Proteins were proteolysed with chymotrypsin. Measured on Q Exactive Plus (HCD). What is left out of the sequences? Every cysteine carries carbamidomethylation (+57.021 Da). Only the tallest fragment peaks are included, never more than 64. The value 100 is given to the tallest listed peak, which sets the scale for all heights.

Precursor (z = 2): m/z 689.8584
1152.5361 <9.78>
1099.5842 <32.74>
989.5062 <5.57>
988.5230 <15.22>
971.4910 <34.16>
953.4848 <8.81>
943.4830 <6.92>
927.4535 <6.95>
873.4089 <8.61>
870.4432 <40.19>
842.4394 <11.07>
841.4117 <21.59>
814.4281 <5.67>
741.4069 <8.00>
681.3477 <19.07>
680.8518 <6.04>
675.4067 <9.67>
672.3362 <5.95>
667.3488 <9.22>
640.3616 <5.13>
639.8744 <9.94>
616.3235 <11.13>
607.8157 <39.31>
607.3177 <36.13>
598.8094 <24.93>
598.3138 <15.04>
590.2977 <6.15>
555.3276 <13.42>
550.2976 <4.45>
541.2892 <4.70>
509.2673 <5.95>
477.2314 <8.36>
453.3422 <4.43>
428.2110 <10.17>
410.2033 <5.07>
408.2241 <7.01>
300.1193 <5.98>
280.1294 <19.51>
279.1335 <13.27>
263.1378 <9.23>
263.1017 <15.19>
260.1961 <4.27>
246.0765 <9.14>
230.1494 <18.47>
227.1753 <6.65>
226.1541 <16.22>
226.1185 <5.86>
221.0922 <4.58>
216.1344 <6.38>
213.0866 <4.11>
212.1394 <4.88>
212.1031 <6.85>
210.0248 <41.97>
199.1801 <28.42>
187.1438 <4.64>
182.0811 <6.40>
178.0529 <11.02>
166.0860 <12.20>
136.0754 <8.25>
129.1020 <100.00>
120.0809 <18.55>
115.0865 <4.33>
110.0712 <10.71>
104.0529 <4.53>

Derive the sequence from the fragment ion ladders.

The precursor has m/z 689.8584 and charge 2+, which gives a neutral mass of 1377.702 Da.

y ions, from the C-terminus, starting at water plus a proton (19.018):
y1 166.0860: +147.0682 = F
y2 280.1294: +114.0434 = N
y3 408.2241: +128.0947 = K
y4 509.2673: +101.0432 = T
y ion 1152.5361: +643.2688 = a gap (residues unknown)
From the end of the y ladder to the whole peptide (MH+): 226.17 = tentatively L/I + L/I

b series from the N-terminal end, starting value H+ (1.007):
b2 227.1753: +226.1680 = tentatively L/I + L/I
b ion 555.3276: +328.1523 = a gap (residues unknown)
b ion 741.4069: +186.0793 = W
b ion 870.4432: +129.0363 = E
b ion 971.4910: +101.0478 = T
b ion 1099.5842: +128.0932 = K
From the last b ion up to MH+ less water: 261.11 = tentatively F + N, order unknown

These steps get as far as [gap 226.1680][gap 328.1523]WETKNF, leaving the gaps open.

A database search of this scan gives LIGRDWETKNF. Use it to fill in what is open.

The gap of 226.1680 is LI, calculated 226.168.
The gap of 328.1523 is GRD, calculated 328.150.
Calculated mass 1377.704 Da; observed 1377.702 Da.

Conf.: 0.99
Marked peaks: 870.4432 = b7, 607.8157 = b10(2+) isotope, 607.3177 = b10(2+), 971.4910 = b8, 1099.5842 = b9, 199.1801 = a2, 598.8094 = b10-17(2+), 280.1294 = y2, 681.3477 = parent-17(2+), 120.0809 = imm. F, 230.1494 = internal TK, 263.1017 = y2-17, 598.3138 = b10-18(2+), 555.3276 = b5, 166.0860 = y1, 1152.5361 = y9, 953.4848 = b8-18, 741.4069 = b6, 408.2241 = y3, 227.1753 = b2, 680.8518 = parent-18(2+), 509.2673 = y4, 212.1394 = internal TK-18, 541.2892 = b9-18(2+), 550.2976 = b9(2+)